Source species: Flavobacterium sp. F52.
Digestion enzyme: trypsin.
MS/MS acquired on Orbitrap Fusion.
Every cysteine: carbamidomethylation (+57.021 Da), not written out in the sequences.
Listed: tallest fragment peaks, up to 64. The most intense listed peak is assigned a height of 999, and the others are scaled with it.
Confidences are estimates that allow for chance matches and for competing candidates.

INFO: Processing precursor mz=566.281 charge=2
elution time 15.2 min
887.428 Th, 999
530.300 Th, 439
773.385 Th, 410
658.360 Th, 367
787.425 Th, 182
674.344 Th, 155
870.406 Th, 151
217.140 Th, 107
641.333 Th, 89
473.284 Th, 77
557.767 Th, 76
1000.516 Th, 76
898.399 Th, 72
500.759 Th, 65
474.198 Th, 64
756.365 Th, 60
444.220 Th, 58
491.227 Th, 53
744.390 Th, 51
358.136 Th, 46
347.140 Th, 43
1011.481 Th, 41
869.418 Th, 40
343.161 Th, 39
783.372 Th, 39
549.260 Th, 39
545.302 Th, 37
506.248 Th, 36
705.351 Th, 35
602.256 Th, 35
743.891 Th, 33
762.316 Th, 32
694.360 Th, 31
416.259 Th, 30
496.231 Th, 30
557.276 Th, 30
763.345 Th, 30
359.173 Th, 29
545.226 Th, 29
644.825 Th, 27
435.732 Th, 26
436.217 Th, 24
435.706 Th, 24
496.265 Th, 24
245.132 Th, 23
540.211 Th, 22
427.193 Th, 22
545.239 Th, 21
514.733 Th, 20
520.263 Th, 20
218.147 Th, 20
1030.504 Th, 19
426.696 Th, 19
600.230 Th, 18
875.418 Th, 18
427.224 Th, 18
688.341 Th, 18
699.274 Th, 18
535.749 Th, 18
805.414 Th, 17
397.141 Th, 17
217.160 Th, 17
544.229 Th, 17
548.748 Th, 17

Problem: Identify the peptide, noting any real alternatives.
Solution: MINDQGGQIR
Reliability: 0.99

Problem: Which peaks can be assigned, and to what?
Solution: 245.13 = b2, 343.16 = internal-IND, 358.14 = internal-NDQ, 359.17 = b3, 416.26 = y3, 435.71 = y8-17(2+), 444.22 = y8(2+), 473.28 = y4, 474.20 = b4, 500.76 = y9(2+), 530.30 = y5, 557.28 = prec-18(2+), 557.77 = prec-17(2+), 602.26 = b5, 641.33 = y6-17, 658.36 = y6, 699.27 = b7-17, 756.37 = y7-17, 773.39 = y7, 869.42 = y8-18, 870.41 = y8-17, 887.43 = y8, 1000.52 = y9

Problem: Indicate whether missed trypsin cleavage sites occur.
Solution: None were missed.

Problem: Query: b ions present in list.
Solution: b2, b3, b4 and b5.